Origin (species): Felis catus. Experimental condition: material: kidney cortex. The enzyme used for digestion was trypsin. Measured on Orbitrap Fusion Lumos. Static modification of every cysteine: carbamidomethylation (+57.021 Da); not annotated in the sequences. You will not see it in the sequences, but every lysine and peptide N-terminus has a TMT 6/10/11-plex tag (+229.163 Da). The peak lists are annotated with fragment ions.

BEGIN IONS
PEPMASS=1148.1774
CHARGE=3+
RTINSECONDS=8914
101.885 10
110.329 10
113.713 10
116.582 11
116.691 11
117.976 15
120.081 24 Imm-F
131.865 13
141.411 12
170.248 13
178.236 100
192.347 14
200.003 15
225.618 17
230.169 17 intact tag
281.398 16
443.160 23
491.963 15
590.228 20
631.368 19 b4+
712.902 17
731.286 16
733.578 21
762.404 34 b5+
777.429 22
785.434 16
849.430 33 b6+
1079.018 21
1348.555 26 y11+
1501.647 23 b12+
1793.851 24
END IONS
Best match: VSQSMSMGSDFDVFAYITNNTSEEHTCR, probability 60%
Precursor neutral mass: 3441.510 Da